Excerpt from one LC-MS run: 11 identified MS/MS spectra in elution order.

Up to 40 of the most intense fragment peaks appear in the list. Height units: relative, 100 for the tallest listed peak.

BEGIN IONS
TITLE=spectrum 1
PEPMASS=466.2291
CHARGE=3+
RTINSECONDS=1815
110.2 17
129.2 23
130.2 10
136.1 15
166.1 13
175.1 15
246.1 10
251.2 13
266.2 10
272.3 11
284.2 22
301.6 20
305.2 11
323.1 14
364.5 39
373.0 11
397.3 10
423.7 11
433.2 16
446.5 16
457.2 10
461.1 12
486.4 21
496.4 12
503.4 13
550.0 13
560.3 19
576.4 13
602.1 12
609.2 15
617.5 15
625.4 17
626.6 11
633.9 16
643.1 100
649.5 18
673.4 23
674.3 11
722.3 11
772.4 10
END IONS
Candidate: VM[+15.9949]CHDAVEVLHK
Posterior probability: 0.90
Neutral mass: 1395.665 Da
Fragment assignments: 673.4 is b6; 129.2 is y1-H2O; 284.2 is y2; 649.5 is y11 2+; 625.4 is y5; 110.2 is immonium H; 602.1 is b5; 496.4 is y4; 674.3 is b6 13C; 772.4 is b7; 266.2 is y2-H2O or y7 3+; 397.3 is y3

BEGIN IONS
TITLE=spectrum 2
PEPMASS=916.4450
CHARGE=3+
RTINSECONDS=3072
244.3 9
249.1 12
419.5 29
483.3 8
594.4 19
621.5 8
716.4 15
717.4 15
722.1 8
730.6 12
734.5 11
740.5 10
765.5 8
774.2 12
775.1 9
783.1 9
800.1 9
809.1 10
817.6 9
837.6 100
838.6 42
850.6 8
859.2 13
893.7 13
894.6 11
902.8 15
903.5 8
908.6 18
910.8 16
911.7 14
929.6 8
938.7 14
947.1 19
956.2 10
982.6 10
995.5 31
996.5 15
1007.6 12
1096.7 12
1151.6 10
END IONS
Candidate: QHFSPHPWTSASNSSTSAPPTLGQPK
Posterior probability: 0.90
Molecular formula: C121H179N35O39 | Monoisotopic mass: 2746.3099 Da | From protein: Ankyrin repeat and KH domain-containing protein 1 (ANKHD1, Q8IWZ3) | Location: 2329-2354 | Taxon: Homo sapiens | Neutral mass: 2746.313 Da
Fragment assignments: 837.6 is y8; 838.6 is y8 13C; 995.5 is y10 or b19-H2O 2+; 419.5 is y8 2+; 947.1 is b18-H2O 2+; 908.6 is y9; 910.8 is prec-H2O 3+; 716.4 is b6-H2O; 249.1 is b2-NH3; 1007.6 is y20 2+; 1096.7 is y11; 734.5 is b6; 956.2 is b18 2+; 740.5 is y7; 817.6 is b15-H2O 2+; 783.1 is b14 2+; 244.3 is y2; 483.3 is b4-NH3

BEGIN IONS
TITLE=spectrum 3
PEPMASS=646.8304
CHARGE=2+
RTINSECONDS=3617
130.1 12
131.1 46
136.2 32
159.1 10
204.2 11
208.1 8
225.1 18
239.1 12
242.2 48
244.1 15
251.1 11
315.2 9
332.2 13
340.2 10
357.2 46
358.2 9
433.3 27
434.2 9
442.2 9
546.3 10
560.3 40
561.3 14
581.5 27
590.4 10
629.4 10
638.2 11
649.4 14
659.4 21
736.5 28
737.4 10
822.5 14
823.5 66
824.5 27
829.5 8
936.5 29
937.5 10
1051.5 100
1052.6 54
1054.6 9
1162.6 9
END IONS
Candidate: LQDLSSCITQGK
Posterior probability: 0.90
From protein: Protein PML (PML, P29590) | Location: 383-394 | Taxon: Homo sapiens | Neutral mass: 1291.646 Da
Fragment assignments: 1051.5 is y10; 823.5 is y8; 1052.6 is y10 13C; 242.2 is b2; 357.2 is b3; 936.5 is y9; 736.5 is y7; 581.5 is y11-H2O 2+; 433.3 is y4; 824.5 is y8 13C; 225.1 is b2-NH3; 649.4 is y6; 332.2 is y3; 130.1 is y1-NH3; 204.2 is y2; 937.5 is y9 13C; 737.4 is y7 13C; 340.2 is b3-NH3; 590.4 is y11 2+; 546.3 is y5; 315.2 is y3-NH3; 358.2 is b3 13C; 434.2 is y4 13C; 1162.6 is y11-NH3

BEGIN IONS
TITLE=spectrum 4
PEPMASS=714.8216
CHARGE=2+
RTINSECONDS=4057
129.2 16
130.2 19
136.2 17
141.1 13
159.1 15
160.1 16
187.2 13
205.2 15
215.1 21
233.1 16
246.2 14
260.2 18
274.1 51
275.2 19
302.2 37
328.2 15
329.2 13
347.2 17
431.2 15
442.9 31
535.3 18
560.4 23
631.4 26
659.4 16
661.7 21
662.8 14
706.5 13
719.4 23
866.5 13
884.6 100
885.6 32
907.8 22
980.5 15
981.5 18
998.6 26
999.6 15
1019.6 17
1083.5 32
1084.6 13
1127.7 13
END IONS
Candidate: MTLCNM[+15.9949]AIEMGAK
Posterior probability: 0.90
Neutral mass: 1427.629 Da
Fragment assignments: 1083.5 is y10; 631.4 is y6-NH3; 719.4 is y7; 215.1 is b2-H2O; 130.2 is y1-NH3; 275.2 is y3; 535.3 is y5; 233.1 is b2; 129.2 is y1-H2O; 205.2 is a2; 431.2 is b4-H2O; 980.5 is y9; 328.2 is b3-H2O; 866.5 is y8; 1084.6 is y10 13C

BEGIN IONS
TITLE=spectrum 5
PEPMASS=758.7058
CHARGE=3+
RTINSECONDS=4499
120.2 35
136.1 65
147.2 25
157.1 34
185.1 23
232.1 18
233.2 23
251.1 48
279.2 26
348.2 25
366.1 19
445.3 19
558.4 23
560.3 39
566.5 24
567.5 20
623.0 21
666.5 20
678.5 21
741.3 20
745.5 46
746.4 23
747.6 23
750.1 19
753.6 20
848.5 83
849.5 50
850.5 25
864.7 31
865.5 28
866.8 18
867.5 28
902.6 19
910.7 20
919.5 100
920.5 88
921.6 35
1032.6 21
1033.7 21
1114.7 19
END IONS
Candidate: ALSAVHSPTFCQLACGQDGQLK
Posterior probability: 0.90
From protein: Ribonucleoprotein PTB-binding 1 (RAVER1, Q8IY67) | Location: 241-262 | Taxon: Homo sapiens | Neutral mass: 2273.096 Da
Fragment assignments: 919.5 is y9; 848.5 is y8; 849.5 is y8 13C; 745.5 is y7; 560.3 is y5; 120.2 is immonium F; 157.1 is a2; 864.7 is b9; 147.2 is y1; 746.4 is y7 13C; 185.1 is b2; 1032.6 is y10; 678.5 is b13 2+; 666.5 is b7; 445.3 is y4; 1114.7 is b11

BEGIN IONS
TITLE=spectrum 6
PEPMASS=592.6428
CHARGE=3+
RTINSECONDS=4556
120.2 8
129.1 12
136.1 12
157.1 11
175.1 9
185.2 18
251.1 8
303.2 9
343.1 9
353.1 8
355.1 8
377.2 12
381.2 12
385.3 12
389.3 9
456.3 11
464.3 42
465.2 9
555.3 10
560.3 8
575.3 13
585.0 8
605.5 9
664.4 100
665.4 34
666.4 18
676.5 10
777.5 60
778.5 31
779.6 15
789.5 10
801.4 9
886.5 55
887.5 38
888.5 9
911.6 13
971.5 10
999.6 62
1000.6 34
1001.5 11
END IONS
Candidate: KVLDVGCGGGILAESMAR
Posterior probability: 0.90
Neutral mass: 1774.907 Da
Fragment assignments: 664.4 is y6; 999.6 is b11; 777.5 is y7; 886.5 is b10; 464.3 is y4; 887.5 is b10 13C; 665.4 is y6 13C; 1000.6 is b11 13C; 778.5 is y7 13C; 575.3 is y5-H2O; 377.2 is y3; 157.1 is y1-H2O; 456.3 is b4; 555.3 is b5; 465.2 is y4 13C; 175.1 is y1; 801.4 is b17 2+; 389.3 is y7 2+

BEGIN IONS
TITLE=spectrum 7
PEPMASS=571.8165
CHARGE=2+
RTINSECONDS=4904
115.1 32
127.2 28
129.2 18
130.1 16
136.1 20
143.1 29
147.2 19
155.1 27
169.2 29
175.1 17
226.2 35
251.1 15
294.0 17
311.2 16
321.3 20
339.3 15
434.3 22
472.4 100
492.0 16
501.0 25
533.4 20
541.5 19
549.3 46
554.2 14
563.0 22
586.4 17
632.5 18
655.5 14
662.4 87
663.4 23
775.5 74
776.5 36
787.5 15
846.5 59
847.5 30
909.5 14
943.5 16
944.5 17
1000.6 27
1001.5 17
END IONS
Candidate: AAGPALLDACLK
Posterior probability: 0.90
Neutral mass: 1141.618 Da
Fragment assignments: 472.4 is y9 2+; 662.4 is y6; 775.5 is y7; 846.5 is y8; 549.3 is y5; 776.5 is y7 13C; 115.1 is a2; 847.5 is y8 13C; 143.1 is b2; 1000.6 is y10; 501.0 is y10 2+; 663.4 is y6 13C; 434.3 is y4; 563.0 is prec-H2O 2+; 147.2 is y1; 129.2 is y1-H2O; 1001.5 is y10 13C; 943.5 is y9; 492.0 is y10-H2O 2+

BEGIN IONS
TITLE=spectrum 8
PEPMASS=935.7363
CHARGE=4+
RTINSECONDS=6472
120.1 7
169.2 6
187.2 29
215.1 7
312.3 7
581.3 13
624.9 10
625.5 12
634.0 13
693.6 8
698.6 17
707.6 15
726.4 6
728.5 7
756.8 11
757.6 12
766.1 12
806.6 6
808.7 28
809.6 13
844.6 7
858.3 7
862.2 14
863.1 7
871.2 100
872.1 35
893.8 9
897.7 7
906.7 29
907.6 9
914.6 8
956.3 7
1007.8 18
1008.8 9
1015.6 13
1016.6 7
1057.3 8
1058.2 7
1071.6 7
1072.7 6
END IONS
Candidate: TIPVDSLGRPLETTFVCVAPLTGNSGVTWETSHVR
Posterior probability: 0.90
Neutral mass: 3738.916 Da
Fragment assignments: 871.2 is y16 2+; 906.7 is y17 2+ or b17-H2O 2+; 187.2 is a2; 1007.8 is y19 2+; 1015.6 is y8; 581.3 is y5-H2O; 766.1 is y14 2+; 914.6 is y7; 1057.3 is y20 2+; 215.1 is b2; 728.5 is y6; 1016.6 is y8 13C; 120.1 is immonium F; 312.3 is b3; 726.4 is b7

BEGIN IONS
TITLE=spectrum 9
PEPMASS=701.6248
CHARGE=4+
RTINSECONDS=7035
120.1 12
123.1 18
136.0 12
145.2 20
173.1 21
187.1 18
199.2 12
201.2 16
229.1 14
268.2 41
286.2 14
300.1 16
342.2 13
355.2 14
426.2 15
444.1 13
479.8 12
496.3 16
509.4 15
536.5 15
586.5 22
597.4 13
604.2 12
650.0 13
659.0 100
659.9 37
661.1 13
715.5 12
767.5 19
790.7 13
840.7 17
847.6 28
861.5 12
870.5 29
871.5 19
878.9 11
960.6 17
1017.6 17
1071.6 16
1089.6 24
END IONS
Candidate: ATILDLSCNKLTTLPSDFCGLTHLVK
Posterior probability: 0.90
From protein: Leucine-rich repeat-containing protein 59 (LRRC59, Q96AG4) | Location: 41-66 | Taxon: Homo sapiens | Neutral mass: 2802.470 Da
Fragment assignments: 659.0 is y12 2+; 268.2 is b3-H2O; 870.5 is y8; 173.1 is b2; 145.2 is a2; 767.5 is y7; 871.5 is y8 13C; 1017.6 is y9; 496.3 is y4; 509.4 is y9 2+; 286.2 is b3; 342.2 is y3-NH3; 597.4 is y5; 120.1 is immonium F; 715.5 is y13 2+

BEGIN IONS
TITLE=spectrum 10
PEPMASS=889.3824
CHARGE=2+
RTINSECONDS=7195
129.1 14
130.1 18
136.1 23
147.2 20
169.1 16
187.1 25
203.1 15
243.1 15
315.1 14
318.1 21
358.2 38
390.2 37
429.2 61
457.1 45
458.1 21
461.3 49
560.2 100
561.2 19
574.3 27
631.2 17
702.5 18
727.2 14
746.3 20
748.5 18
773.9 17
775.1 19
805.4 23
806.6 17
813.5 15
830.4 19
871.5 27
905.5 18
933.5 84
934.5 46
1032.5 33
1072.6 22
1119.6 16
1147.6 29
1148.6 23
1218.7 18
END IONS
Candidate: [-17.0265]-QMDVCADVCQQIAGGEK
Posterior probability: 0.90
Neutral mass: 1776.750 Da
Fragment assignments: 560.2 is b5; 933.5 is y9; 429.2 is a4; 461.3 is y5; 934.5 is y9 13C; 457.1 is b4; 358.2 is b3; 390.2 is y4; 1032.5 is y10; 1147.6 is y11; 574.3 is y6; 1148.6 is y11 13C; 147.2 is y1; 746.3 is b7; 830.4 is y8; 561.2 is b5 13C; 1218.7 is y12; 130.1 is y1-NH3; 702.5 is y7; 631.2 is b6; 243.1 is b2; 813.5 is y8-NH3; 315.1 is y3-H2O; 129.1 is y1-H2O

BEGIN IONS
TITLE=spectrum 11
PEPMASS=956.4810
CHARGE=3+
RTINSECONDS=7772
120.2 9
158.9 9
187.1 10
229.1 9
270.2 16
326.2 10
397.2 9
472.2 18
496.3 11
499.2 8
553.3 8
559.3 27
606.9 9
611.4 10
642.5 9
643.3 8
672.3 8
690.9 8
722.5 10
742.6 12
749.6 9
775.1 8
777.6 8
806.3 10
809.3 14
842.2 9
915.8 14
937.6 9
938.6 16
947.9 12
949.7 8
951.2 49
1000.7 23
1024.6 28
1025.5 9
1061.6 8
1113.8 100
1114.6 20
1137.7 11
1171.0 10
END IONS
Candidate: GLVEENPEVAVDCVIYLSQHISPAER
Posterior probability: 0.90
From protein: Acetyl-CoA carboxylase 2 (ACACB, O00763) | Location: 2417-2442 | Taxon: Homo sapiens | Neutral mass: 2866.421 Da
Fragment assignments: 1113.8 is y20 2+; 951.2 is y17 2+; 1024.6 is y9; 559.3 is y5; 1000.7 is y18 2+; 472.2 is y4; 270.2 is b3; 915.8 is y16 2+; 809.3 is y7; 1137.7 is y10 or b11; 1171.0 is y21 2+; 1025.5 is y9 13C; 937.6 is y8; 642.5 is b6; 672.3 is y6; 499.2 is y13-H2O 3+

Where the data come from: Enzyme: trypsin. The mass spectrometer used was Orbitrap Fusion, with HCD as the fragmentation method. Fragment m/z values are accurate only to about 0.5.